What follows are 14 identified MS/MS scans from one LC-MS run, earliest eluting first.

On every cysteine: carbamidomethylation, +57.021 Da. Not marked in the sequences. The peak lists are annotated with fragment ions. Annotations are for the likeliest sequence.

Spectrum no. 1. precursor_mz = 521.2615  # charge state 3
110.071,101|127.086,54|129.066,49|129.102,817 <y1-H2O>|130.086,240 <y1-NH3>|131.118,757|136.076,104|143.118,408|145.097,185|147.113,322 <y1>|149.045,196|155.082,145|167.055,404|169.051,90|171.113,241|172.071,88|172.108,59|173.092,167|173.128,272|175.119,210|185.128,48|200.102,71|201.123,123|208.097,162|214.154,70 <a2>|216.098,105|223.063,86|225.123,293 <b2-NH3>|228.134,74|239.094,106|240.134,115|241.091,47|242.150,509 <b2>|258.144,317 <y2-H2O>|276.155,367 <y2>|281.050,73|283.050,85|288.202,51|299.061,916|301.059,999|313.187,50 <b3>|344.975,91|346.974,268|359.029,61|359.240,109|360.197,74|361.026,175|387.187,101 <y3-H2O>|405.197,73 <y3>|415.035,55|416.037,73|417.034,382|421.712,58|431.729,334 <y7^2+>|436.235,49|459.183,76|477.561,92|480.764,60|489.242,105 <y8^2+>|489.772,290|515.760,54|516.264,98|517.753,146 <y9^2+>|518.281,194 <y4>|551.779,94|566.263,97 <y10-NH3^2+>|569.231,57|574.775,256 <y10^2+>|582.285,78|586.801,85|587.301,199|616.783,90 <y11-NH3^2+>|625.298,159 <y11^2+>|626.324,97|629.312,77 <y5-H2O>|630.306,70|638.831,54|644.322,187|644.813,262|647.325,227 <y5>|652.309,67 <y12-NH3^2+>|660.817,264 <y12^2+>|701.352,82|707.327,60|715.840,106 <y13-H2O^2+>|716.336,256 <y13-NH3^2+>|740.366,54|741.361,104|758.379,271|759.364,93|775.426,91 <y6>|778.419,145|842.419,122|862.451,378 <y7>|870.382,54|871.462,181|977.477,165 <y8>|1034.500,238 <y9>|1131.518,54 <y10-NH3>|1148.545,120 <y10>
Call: LQATNGDSKELEEK, probability 99%
Matched intensity: 37%
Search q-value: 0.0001
Protein: Pyruvate, phosphate dikinase (Moth_0607, Q2RKV2)
Taxon: Moorella thermoacetica
Precursor neutral mass: 1560.763 Da

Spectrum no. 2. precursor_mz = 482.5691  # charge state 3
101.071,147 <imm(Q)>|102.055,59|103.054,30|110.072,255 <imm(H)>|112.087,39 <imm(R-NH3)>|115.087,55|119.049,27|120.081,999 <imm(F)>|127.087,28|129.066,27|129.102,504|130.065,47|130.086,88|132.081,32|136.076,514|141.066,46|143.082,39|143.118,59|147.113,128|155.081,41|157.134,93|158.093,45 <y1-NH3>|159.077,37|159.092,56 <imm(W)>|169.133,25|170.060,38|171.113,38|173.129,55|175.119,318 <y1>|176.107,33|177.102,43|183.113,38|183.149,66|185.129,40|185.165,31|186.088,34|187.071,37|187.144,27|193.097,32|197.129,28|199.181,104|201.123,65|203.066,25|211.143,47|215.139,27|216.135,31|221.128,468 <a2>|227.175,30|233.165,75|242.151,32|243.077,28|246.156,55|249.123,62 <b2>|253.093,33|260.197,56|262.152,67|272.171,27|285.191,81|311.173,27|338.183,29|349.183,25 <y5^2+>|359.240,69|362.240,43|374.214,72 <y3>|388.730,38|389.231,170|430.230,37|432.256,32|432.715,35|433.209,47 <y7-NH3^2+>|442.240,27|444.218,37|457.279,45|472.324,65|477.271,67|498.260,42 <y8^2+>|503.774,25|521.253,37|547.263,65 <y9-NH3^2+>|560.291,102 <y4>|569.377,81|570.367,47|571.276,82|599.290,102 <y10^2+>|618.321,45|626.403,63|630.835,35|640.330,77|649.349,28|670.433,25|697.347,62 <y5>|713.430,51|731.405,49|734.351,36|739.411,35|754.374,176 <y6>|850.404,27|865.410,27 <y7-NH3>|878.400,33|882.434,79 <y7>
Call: TFSDIQGHWAQR, probability 99%
Matched intensity: 40%
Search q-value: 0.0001
Precursor neutral mass: 1444.685 Da
Looks chimeric with: GRVEEYSGPLLAR/3 at m/z 482.93, with 246.156 (y2) | 359.240 (y3) | 442.240 (b4) | 472.324 (y4) | 569.377 (y5) | 713.430 (y7) | 734.351 (b6) | 878.400 (b8)

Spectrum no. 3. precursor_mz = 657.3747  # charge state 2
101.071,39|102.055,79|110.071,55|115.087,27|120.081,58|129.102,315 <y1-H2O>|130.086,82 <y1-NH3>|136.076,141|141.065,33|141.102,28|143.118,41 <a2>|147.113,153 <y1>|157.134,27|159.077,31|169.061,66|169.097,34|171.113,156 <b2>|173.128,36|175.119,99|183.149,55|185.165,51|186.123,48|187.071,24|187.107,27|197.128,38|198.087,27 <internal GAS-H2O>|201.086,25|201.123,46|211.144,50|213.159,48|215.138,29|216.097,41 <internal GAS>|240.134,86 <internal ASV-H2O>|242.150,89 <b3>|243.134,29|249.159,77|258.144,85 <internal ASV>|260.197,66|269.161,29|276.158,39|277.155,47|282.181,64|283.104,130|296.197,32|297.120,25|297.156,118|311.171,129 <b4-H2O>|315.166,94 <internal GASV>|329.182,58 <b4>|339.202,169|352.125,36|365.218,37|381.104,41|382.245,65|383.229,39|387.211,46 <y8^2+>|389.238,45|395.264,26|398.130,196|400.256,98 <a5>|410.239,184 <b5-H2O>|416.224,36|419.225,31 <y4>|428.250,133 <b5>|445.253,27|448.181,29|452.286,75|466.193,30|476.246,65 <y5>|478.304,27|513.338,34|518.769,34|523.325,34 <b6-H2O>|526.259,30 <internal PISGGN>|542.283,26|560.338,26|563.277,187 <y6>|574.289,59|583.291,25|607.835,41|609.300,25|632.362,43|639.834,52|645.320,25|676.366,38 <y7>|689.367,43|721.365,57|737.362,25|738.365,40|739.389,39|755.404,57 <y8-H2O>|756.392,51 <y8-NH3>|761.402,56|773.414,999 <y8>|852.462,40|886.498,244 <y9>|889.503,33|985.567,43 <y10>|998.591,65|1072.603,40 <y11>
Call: LGASVIPISGGNTK, probability 99%
Matched intensity: 51%
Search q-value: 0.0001
Protein: Phenylacetate-coenzyme A ligase (Moth_0513, Q2RL46)
Taxon: Moorella thermoacetica
Precursor neutral mass: 1312.735 Da

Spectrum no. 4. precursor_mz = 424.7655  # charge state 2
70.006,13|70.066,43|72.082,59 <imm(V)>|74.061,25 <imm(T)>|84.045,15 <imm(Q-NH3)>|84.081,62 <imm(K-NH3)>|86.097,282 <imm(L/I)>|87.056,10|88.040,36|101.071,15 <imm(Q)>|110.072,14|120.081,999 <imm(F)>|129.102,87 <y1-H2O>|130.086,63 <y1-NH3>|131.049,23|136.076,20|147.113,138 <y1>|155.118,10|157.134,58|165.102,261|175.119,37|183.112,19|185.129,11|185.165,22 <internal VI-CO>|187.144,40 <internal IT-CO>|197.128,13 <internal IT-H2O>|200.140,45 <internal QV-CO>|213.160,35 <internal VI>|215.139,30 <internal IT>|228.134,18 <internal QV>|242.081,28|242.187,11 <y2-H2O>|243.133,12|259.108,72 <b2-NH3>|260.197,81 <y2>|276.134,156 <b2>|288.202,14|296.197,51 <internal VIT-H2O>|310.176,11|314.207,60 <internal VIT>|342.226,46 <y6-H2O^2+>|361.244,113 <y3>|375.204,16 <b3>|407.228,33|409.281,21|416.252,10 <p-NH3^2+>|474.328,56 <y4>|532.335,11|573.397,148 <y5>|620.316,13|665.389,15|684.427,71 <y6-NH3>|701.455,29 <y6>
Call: FQVITIK, probability 99%
Matched intensity: 80%
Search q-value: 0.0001
Protein: AAA+ ATPase domain-containing protein (Moth_0638, Q2RKS3)
Taxon: Moorella thermoacetica
Precursor neutral mass: 847.516 Da

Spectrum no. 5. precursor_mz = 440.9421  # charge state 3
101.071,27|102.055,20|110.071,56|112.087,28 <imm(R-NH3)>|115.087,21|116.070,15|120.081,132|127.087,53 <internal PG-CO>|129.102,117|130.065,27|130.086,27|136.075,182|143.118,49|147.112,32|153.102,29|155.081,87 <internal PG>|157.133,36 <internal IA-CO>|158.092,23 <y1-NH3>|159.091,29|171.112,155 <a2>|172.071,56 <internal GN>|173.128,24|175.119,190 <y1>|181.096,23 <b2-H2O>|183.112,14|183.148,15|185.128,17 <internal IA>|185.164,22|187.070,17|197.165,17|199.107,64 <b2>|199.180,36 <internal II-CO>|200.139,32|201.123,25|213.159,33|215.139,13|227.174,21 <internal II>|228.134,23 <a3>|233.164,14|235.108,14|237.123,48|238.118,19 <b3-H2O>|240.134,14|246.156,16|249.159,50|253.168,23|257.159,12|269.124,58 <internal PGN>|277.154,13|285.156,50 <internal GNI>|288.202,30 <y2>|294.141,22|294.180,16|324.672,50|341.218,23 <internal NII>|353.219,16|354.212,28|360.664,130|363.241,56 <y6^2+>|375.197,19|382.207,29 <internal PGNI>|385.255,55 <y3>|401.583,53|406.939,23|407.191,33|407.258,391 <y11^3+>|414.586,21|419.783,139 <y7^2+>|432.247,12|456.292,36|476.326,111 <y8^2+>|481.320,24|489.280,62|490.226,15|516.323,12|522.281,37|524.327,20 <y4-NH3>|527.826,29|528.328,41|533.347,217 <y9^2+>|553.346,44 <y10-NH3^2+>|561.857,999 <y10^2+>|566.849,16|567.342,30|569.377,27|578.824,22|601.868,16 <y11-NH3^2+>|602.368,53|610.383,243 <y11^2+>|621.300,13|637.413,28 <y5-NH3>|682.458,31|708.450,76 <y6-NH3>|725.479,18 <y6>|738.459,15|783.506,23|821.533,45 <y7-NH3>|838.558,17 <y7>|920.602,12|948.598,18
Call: TPGNIIALRPLR, probability 99%
Matched intensity: 62%
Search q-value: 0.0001
Precursor neutral mass: 1319.804 Da

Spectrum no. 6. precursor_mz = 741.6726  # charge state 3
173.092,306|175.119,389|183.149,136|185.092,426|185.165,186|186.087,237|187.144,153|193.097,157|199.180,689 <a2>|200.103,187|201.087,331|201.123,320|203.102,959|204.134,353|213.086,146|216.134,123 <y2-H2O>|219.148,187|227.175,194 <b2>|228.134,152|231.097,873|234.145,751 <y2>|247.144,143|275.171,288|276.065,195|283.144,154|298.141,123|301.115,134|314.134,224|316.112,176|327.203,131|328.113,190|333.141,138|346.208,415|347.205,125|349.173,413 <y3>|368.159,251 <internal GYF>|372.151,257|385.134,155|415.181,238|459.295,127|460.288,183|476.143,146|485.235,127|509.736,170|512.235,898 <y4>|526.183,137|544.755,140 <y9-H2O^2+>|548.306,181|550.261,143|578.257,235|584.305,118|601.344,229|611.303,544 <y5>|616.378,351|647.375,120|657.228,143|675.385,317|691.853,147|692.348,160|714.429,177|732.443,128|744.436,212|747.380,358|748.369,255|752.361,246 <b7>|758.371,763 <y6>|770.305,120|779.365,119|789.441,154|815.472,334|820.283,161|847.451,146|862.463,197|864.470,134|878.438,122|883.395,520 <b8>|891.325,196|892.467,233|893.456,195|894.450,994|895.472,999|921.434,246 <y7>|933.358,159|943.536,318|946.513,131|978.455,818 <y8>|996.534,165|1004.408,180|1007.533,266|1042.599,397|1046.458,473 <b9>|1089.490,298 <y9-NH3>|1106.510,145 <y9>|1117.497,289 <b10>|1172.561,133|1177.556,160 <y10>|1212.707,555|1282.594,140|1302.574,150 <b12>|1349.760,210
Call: IIGDHTDMYAQGYFVYDSK, probability 99%
Matched intensity: 29%
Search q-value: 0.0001
Precursor neutral mass: 2221.996 Da

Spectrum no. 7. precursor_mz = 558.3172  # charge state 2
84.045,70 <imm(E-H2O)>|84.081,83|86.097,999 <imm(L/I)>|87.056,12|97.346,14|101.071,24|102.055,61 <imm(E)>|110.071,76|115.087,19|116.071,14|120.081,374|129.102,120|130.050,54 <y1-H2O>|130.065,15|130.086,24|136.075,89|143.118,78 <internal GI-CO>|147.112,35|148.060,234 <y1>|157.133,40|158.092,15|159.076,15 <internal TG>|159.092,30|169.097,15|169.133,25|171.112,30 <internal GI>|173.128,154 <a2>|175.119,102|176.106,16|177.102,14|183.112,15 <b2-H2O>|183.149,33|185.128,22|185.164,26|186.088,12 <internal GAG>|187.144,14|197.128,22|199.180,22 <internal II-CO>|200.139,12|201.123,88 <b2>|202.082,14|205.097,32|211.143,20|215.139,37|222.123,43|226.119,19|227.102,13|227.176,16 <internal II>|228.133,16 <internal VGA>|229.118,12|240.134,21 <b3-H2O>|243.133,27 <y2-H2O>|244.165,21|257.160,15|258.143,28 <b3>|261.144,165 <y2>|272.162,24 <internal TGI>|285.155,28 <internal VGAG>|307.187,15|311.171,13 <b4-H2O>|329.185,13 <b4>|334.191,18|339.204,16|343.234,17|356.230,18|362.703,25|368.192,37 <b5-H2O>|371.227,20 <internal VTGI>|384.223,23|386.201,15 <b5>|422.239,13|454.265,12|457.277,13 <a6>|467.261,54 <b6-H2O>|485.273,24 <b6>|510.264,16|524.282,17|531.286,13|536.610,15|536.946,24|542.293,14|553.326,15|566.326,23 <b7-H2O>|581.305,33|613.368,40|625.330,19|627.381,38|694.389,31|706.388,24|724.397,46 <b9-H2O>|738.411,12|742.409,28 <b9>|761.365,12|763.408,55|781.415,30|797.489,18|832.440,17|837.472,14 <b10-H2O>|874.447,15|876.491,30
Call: TVGAGVVTGIIE, probability 99%
Matched intensity: 53%
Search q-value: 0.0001
Protein: Elongation factor Tu (tuf, Q2RFP5)
Taxon: Moorella thermoacetica
Precursor neutral mass: 1114.620 Da

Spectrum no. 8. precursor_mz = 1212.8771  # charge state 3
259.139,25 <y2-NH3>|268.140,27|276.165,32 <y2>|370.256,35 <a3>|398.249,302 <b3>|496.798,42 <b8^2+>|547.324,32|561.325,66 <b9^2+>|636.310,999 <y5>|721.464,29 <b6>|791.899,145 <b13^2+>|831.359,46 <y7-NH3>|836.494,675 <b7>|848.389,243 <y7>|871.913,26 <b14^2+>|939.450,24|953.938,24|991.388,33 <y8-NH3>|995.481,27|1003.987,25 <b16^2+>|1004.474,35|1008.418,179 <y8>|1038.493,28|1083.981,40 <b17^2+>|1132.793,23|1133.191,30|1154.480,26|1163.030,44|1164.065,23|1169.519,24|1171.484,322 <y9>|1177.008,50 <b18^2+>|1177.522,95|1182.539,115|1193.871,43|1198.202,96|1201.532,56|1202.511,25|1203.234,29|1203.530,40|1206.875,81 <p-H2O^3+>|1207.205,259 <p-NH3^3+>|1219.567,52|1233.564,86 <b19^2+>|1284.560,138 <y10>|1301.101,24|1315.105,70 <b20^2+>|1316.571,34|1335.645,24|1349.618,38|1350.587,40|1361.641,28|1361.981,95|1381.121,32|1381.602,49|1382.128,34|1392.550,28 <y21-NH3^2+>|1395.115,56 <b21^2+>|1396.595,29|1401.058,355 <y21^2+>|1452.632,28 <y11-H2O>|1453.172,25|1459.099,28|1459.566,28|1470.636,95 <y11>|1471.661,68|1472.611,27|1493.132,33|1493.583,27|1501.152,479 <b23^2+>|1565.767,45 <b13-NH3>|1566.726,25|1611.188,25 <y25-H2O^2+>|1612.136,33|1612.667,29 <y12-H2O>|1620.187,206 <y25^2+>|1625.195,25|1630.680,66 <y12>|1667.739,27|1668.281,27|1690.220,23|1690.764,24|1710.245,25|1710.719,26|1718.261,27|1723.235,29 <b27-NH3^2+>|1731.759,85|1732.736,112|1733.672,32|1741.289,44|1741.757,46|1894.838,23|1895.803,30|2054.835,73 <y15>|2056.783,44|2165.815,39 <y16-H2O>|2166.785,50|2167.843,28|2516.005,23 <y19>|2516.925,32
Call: IQRPIIDREACTECYTCWIYCPDSCITR, probability 99%
Matched intensity: 70%
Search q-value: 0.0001
Precursor neutral mass: 3635.609 Da

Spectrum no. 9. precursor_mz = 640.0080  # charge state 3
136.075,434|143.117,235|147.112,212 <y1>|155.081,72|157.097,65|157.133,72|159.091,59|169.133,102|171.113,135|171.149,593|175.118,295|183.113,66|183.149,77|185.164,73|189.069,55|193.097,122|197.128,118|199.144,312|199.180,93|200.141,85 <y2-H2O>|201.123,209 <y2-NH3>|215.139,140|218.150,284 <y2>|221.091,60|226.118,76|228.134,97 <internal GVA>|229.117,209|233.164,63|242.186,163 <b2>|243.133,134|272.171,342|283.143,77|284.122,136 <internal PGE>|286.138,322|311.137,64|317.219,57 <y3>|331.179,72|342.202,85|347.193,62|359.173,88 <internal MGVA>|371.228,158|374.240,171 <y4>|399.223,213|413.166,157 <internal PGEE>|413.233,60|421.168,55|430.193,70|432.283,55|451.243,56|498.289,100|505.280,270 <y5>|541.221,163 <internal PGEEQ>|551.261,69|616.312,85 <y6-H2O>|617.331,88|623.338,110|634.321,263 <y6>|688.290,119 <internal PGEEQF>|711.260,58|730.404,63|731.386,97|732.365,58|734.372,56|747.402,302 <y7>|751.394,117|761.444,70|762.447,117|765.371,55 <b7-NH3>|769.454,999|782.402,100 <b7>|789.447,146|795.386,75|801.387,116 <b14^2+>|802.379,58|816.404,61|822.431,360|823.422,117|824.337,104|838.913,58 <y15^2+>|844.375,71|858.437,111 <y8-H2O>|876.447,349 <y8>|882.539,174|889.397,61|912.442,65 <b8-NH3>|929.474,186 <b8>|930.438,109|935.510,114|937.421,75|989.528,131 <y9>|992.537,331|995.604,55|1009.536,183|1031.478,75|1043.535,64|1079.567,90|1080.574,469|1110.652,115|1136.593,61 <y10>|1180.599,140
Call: LKPGEEQFLELEMGVAK, probability 90%
Matched intensity: 28%
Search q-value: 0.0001
Protein: DUF4380 domain-containing protein (Moth_2023, Q2RGX0)
Taxon: Moorella thermoacetica
Precursor neutral mass: 1917.002 Da
Looks chimeric with: AVDIIPVEVVAR/2 at m/z 640.88, with 171.113 (b2) | 175.118 (y1) | 286.138 (b3) | 399.223 (b4) | 769.454 (y7) | 882.539 (y8) | 1110.652 (y10)

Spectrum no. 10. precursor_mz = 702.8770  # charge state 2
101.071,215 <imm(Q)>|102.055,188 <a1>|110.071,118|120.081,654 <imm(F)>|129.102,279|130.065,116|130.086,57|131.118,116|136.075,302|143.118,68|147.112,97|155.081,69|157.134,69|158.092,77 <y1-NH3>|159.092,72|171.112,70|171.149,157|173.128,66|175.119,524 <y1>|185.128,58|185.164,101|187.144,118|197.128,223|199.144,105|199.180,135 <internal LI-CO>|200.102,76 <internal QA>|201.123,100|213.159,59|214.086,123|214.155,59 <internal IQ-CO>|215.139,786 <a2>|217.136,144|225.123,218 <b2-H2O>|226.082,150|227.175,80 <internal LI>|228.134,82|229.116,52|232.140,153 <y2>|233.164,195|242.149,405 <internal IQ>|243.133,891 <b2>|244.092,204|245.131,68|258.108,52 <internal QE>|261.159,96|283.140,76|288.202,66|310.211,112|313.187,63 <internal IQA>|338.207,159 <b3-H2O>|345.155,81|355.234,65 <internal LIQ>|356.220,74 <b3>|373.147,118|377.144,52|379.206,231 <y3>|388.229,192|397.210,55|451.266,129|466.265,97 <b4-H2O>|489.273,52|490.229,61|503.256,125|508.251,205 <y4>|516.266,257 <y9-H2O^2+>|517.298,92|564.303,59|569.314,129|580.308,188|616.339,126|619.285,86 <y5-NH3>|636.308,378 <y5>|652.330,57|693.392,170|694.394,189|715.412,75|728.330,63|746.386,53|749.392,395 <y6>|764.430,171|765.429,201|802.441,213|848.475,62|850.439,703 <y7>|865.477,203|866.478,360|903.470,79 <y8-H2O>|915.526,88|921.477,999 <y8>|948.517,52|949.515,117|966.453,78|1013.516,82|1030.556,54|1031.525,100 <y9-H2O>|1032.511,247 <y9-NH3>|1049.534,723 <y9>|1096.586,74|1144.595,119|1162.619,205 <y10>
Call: ELIQATIQEFGR, probability 99%
Matched intensity: 55%
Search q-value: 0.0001
Precursor neutral mass: 1403.739 Da
Looks chimeric with: ENFM[+15.9949]TAIEYLR/2 at m/z 701.83, with 244.092 (b2) | 288.202 (y2) | 451.266 (y3) | 580.308 (y4) | 693.392 (y5) | 764.430 (y6) | 865.477 (y7)

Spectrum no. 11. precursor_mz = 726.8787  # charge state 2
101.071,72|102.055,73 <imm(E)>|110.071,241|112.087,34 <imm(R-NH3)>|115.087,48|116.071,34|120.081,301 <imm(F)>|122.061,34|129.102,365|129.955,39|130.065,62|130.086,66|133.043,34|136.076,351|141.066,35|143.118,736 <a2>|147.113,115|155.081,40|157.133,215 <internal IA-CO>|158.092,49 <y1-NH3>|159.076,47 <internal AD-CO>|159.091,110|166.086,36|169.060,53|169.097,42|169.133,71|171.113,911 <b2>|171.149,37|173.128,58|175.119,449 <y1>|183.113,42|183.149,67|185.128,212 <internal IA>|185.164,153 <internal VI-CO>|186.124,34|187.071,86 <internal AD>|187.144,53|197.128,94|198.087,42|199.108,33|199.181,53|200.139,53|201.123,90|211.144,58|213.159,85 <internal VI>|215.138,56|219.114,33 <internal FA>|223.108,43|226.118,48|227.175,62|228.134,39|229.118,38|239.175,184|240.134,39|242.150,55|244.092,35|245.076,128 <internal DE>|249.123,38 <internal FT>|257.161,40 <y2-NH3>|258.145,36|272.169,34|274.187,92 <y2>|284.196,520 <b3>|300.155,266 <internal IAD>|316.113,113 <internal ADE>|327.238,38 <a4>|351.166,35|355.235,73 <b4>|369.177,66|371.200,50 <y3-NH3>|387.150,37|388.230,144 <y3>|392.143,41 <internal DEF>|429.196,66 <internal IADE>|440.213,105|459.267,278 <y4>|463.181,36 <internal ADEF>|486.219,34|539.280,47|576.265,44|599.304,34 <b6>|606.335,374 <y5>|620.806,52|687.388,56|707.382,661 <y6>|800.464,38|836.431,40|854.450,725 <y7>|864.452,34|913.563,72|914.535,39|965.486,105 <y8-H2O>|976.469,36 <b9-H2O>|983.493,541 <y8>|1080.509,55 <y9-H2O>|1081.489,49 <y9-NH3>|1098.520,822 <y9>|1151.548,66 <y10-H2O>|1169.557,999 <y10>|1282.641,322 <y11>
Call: AVIADEFTFANVR, probability 99%
Matched intensity: 72%
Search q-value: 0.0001
Precursor neutral mass: 1451.743 Da

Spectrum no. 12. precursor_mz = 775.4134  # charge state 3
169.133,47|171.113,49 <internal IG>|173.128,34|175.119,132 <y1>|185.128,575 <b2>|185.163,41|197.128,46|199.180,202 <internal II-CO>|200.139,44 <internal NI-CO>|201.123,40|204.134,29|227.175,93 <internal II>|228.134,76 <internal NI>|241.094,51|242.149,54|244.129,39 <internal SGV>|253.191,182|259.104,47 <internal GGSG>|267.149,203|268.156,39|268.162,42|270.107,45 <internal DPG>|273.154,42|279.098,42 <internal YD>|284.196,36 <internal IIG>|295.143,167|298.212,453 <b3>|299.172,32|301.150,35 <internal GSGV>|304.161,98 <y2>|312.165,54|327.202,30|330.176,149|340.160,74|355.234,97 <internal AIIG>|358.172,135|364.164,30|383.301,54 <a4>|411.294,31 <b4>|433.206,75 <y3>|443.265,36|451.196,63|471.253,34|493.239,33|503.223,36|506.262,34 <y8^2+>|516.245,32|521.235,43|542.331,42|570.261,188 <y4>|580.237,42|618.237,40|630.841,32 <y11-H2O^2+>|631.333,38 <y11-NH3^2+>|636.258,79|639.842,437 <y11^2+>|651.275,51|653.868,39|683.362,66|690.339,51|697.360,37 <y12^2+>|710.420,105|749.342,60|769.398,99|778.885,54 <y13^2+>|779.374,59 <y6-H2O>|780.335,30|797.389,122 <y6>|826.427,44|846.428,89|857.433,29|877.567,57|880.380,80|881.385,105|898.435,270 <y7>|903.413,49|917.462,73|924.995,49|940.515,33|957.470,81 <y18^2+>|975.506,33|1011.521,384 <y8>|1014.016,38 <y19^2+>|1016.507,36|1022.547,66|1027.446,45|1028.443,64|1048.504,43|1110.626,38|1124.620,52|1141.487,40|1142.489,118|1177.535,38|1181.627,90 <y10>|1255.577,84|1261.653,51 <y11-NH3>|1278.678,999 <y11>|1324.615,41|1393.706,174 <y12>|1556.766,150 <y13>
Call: IAIIGGSGVYDPGILTNIHEER, probability 99%
Matched intensity: 59%
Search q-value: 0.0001
Precursor neutral mass: 2323.218 Da
Looks chimeric with: FFLNFTQAESCGK/2 at m/z 774.86, with 204.134 (y2) | 295.143 (b2) | 364.164 (y3) | 451.196 (y4) | 580.237 (y5) | 651.275 (y6) | 880.380 (y8) | 1027.446 (y9) | 1141.487 (y10)

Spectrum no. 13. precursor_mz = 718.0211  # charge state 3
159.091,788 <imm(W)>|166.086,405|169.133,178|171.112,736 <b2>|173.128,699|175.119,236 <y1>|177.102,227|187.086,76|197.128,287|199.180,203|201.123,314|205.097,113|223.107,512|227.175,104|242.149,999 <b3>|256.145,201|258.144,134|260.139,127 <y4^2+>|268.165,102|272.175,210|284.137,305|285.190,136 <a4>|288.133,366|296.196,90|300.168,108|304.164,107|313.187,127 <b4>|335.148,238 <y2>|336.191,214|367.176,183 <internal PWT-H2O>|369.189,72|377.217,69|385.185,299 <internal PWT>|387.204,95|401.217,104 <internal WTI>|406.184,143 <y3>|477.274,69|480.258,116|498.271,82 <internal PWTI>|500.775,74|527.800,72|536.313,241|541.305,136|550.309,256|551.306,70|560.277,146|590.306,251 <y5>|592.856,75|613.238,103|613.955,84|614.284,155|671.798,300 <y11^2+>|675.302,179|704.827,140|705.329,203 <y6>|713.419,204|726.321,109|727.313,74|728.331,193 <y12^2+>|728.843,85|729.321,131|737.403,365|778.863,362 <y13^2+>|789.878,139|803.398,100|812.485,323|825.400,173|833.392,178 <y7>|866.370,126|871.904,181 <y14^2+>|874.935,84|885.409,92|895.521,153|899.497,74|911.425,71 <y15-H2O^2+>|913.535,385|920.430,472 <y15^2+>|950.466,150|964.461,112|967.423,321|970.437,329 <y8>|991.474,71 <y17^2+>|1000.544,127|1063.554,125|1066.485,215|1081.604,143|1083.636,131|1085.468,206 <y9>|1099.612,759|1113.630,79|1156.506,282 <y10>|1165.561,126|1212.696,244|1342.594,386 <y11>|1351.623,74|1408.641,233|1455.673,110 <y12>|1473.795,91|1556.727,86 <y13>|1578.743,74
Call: GLAAPWTIWADHQDAIACR, probability 99%
Matched intensity: 38%
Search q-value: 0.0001
Precursor neutral mass: 2151.041 Da
Looks chimeric with: KKLDEVVTWIGF/2 at m/z 717.90, with 166.086 (y1) | 223.107 (y2) | 336.191 (y3) | 713.419 (b6) | 812.485 (b7) | 913.535 (b8) | 1099.612 (b9) | 1212.696 (b10)

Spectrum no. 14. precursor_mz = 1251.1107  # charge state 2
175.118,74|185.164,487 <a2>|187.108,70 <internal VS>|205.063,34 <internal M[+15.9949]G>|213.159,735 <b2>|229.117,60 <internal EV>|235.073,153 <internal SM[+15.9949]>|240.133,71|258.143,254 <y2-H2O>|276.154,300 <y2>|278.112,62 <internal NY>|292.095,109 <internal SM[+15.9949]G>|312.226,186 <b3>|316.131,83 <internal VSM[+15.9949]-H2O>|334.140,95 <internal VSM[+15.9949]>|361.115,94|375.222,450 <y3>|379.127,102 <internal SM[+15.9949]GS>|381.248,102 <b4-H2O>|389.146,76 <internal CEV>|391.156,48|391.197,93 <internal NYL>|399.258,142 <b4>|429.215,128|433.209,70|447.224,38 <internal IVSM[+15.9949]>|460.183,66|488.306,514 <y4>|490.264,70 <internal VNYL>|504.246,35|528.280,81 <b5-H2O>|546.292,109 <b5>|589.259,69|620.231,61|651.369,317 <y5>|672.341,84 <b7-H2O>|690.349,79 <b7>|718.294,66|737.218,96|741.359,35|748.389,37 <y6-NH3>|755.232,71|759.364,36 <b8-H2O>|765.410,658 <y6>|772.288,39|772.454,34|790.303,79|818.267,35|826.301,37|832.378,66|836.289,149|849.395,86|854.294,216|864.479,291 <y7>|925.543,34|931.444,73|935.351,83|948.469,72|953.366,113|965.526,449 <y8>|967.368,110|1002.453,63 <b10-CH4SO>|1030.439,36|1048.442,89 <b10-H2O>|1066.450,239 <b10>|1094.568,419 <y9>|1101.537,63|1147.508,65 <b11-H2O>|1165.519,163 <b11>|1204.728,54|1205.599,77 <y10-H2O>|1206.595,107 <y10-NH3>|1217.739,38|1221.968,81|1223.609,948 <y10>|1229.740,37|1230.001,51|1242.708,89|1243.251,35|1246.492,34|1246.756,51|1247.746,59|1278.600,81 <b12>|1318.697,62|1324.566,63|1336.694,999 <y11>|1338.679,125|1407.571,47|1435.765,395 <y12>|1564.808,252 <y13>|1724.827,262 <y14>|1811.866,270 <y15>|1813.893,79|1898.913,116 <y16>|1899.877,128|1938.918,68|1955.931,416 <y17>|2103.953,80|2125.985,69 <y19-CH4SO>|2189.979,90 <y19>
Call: VIVSM[+15.9949]GSSCEVIEETVNYLVEK, probability 99%
Matched intensity: 77%
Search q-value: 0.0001
Precursor neutral mass: 2500.207 Da

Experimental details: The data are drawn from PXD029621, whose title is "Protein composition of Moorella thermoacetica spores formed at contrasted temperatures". The sample was sourced from Moorella thermoacetica ATCC 39073. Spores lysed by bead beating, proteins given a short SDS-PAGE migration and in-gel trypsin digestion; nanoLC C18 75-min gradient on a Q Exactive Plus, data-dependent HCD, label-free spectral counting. Sample conditions: strain: ATCC 39073; material: spores; treatment: sporulation at 55 °C; medium: meat liver agar; extract: total spore protein extract. Enzyme used for proteolysis: trypsin. Note that the data were acquired on Exactive Plus with HCD fragmentation.